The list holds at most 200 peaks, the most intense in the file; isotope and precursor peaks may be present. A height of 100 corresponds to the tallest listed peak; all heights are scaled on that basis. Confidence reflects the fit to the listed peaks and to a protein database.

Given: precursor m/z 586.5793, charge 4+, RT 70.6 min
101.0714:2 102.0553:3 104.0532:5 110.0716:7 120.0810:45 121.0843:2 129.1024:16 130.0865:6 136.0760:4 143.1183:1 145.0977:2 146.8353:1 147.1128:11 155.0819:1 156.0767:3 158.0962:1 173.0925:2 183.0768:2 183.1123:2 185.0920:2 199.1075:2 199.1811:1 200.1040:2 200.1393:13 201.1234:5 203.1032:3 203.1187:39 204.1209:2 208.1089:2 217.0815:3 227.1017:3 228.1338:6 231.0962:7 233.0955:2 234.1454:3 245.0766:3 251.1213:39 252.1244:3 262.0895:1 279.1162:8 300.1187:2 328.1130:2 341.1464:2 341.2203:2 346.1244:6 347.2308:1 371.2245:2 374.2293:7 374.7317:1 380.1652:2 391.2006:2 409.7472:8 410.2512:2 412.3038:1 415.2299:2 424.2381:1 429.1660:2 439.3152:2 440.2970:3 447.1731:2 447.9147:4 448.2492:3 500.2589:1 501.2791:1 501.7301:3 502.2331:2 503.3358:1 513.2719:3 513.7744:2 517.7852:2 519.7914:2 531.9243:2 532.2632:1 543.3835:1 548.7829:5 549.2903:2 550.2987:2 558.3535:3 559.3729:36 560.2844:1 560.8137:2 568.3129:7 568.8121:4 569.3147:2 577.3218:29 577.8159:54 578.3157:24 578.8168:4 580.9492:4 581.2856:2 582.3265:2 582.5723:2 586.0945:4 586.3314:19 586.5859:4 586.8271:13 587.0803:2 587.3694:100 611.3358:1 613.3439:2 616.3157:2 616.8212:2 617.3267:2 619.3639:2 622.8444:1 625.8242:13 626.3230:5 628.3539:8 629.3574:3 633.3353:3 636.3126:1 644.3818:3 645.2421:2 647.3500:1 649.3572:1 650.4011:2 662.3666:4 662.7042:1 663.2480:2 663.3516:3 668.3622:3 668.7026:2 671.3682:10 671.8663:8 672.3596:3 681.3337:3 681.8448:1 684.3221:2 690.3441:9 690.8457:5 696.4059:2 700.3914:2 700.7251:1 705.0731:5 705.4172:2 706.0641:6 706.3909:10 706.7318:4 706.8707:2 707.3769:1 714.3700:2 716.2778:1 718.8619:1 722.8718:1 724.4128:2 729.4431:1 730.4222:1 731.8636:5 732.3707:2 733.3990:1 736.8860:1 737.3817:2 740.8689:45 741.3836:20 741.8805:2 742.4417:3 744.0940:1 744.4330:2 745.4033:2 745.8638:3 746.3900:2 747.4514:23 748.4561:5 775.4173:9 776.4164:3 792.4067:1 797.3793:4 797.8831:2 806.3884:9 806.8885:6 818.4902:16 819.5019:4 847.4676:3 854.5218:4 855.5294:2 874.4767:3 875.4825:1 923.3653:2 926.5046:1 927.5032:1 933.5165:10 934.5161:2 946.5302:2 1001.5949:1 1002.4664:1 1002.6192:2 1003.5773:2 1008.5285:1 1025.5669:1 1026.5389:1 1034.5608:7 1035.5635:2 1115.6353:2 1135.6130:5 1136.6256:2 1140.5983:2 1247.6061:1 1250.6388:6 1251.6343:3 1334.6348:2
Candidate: NLIYRDVKPENFLIGRPGNK, very high
Calculated mass: 2342.2859 Da
Error: +0.9 ppm
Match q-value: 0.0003
From protein: Casein kinase I isoform gamma-3 (Csnk1g3, Q8C4X2)
Peaks accounted for: 147.11 -> y1 | 415.23 -> y4 | 628.35 -> y6 | 371.22 -> y7++ | 854.52 -> y8 | 1001.59 -> y9 | 1115.64 -> y10 | 622.84 -> y11++ | 671.37 -> y12++ | 447.91 -> y12+++ | 668.36 -> y17+++ | 706.06 -> y18+++ | 228.13 -> b2 | 341.22 -> b3 | 775.42 -> b6 | 874.48 -> b7 | 745.40 -> b12++ | 129.10 -> y1-H2O | 130.09 -> y1-NH3 | 611.34 -> y6-NH3 | 724.41 -> y7-NH3 | 662.37 -> y12-H2O++ | 663.35 -> b11-NH3++ | 736.89 -> b12-NH3++ | 200.14 -> a2 | 582.33 -> parent-NH3++++ | 341.15 -> PEN internal | 440.30 -> LIGR internal | 102.06 -> immonium E | 120.08 -> immonium F | 136.08 -> immonium Y | 121.08 -> immonium F iso1 | 448.25 -> y12+++ iso1 | 582.57 -> parent-NH3++++ iso1 | 629.36 -> y6 iso1 | 668.70 -> y17+++ iso1 | 671.87 -> y12++ iso1 | 737.38 -> b12-NH3++ iso1 | 776.42 -> b6 iso1 | 855.53 -> y8 iso1 | 875.48 -> b7 iso1
Likely co-fragmented peptide: FMTEDTTDAPFRLSK (3+, m/z 586.95): 234.15 -> y2 | 279.12 -> b2 | 347.23 -> y3 | 380.17 -> b3 | 650.40 -> y5 | 747.45 -> y6 | 818.49 -> y7 | 933.52 -> y8 | 1034.56 -> y9 | 1135.61 -> y10 | 1250.64 -> y11

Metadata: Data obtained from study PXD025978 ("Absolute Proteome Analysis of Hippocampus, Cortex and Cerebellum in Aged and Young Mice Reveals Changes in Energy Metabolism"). Origin (species): Mus musculus. Sample conditions: strain: C57BL/10J; extract: SDS lysate, MED FASP LysC and trypsin digest. Digest: trypsin. Peptides were fragmented with HCD and the spectra were recorded on Q Exactive HF.